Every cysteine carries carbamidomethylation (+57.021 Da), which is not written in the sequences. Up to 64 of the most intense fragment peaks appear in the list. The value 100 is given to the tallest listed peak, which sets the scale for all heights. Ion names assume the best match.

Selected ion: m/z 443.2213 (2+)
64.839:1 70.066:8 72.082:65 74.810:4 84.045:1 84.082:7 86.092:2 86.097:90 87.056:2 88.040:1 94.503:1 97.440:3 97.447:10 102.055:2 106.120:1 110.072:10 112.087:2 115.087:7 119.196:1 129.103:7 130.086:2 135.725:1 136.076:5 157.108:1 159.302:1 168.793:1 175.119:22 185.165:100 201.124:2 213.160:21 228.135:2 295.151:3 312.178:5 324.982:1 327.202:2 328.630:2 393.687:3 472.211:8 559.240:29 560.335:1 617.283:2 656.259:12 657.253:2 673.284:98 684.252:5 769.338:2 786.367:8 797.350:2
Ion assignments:
175.119: y1
312.178: y2
472.211: y3
559.240: y4
673.284: y5
786.367: y6
393.687: y6 2+
213.160: b2
327.202: b3
157.108: y1-H2O
295.151: y2-NH3
656.259: y5-NH3
328.630: y5-NH3 2+
769.338: y6-NH3
185.165: a2
228.135: int. IN
72.082: immonium V
86.097: immonium L/I
87.056: immonium N
110.072: immonium H
112.087: immonium R-NH3
Leading candidate: VINSCHR, probability 99%
Mods: only the fixed ones | Theoretical neutral mass: 884.4287 Da | Share of listed intensity explained: 85% | Backbone bonds with an ion: 6 of 6 | Source protein: T-complex protein 1 subunit epsilon (Cct5, P80316)

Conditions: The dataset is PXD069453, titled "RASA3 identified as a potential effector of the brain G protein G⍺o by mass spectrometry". Sample organism: Mus musculus. Sample conditions: material: whole brain lysate immunoprecipitate; treatment: anti-Gαo IP, GDP; dose: 100 µM nucleotide; extract: gel plug in-gel tryptic digest. Peptides were generated by digestion with trypsin. Instrument: Q Exactive Plus; fragmentation: HCD.